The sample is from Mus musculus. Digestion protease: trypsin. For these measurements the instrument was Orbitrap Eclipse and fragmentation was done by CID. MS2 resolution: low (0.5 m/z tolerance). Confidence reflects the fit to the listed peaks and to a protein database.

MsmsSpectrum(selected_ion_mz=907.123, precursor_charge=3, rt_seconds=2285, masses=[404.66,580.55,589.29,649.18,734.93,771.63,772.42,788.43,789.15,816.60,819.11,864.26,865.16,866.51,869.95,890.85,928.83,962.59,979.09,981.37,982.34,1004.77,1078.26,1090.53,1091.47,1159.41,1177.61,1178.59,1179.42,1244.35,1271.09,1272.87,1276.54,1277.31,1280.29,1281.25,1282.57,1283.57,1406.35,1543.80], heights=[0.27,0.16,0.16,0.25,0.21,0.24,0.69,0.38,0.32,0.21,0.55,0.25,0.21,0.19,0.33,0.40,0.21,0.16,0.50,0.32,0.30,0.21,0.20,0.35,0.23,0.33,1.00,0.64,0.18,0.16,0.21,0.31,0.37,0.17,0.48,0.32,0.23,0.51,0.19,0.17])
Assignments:
- y8 2+, 589.29
- b11 2+, 771.63
- b5, 864.26
- b13 2+, 869.95
- y14 2+, 928.83
- y15 2+, 979.09
- y6, 981.37
- b17 2+, 1078.26
- b7, 1090.53
- b7 isotope, 1091.47
- y8, 1177.61
- y8 isotope, 1178.59
- b9, 1276.54
Plausible peptides:
1. (+304.21)-VTEETPEGEEHPVADTENK(+304.21) [very strong, 98%]
PTMs: a TMTpro tag on the N-terminus and a TMTpro tag on K19; Chemical formula: C103[13C]14H185N25[15N]4O44; Theoretical neutral mass: 2718.3481 Da; Bonds covered: 7 of 18; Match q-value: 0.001; Protein: SERPINE1 mRNA-binding protein 1 (Serbp1, Q9CY58); Protein positions: 254-272; Observed mass: 2718.347 Da; Termini: one end was not made by the enzyme; Stretches of unproven order: V1-E4, P6-E7, G8-E9, E10-H11, P12-V13, A14-E17, N18-K19